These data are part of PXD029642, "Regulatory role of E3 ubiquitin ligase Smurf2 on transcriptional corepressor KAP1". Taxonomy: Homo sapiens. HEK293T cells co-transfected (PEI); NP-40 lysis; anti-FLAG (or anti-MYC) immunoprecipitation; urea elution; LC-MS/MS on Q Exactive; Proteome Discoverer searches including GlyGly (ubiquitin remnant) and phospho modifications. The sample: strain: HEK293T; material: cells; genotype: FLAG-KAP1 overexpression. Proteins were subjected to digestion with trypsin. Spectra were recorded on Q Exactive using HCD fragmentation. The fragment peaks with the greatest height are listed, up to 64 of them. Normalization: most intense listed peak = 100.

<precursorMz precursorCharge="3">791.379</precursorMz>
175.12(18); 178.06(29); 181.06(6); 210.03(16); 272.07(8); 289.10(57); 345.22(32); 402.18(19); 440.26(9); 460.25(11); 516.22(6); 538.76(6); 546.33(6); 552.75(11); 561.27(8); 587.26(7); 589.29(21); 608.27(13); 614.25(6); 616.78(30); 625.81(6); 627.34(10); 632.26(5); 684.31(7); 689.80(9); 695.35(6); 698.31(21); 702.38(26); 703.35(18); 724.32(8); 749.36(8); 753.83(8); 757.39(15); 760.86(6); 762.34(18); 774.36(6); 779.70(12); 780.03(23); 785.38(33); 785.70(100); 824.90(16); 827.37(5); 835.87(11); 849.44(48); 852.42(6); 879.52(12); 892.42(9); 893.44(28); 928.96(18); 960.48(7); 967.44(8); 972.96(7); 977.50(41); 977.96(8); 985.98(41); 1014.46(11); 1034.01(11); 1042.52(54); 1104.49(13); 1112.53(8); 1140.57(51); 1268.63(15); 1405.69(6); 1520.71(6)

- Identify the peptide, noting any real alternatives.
    C(cam)QLNAHKDHQYQFLEDAVR (high)

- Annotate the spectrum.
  {"y_1 +R": 175.12, "y_3 +AV": 345.22, "y_4 +D": 460.25, "y_5 +E": 589.29, "y_6 +L": 702.38, "y_7 +F": 849.44, "y_8 +Q": 977.50, "y_9 +Y": 1140.57, "y_10 +Q": 1268.63, "y_11 +H": 1405.69, "y_11²⁺": 703.35, "y_12 +D": 1520.71, "y_12²⁺": 760.86, "y_13²⁺ +K": 824.90, "y_14²⁺ +H": 893.44, "y_15²⁺ +A": 928.96, "y_16²⁺ +N": 985.98, "y_17²⁺ +L": 1042.52, "y_17³⁺": 695.35, "b_2 +C(cam)Q": 289.10, "b_3 +L": 402.18, "b_4 +N": 516.22, "b_5 +A": 587.26, "b_6 +H": 724.32, "b_7 +K": 852.42, "b_8 +D": 967.44, "b_9 +H": 1104.49, "b_9²⁺": 552.75, "b_10²⁺ +Q": 616.78, "b_11²⁺ +Y": 698.31, "b_12²⁺ +Q": 762.34, "b_13²⁺ +F": 835.87, "b_14²⁺ +L": 892.42, "b_16²⁺ +ED": 1014.46, "y_8-NH3": 960.48, "y_10-H2O²⁺": 625.81, "y_17-NH3²⁺": 1034.01, "b_2-NH3": 272.07, "b_10-NH3²⁺": 608.27, "b_11-NH3²⁺": 689.80, "b_12-NH3²⁺": 753.83, "b_13-NH3²⁺": 827.37, "precursor-H2O³⁺": 785.38, "precursor-NH3³⁺": 785.70}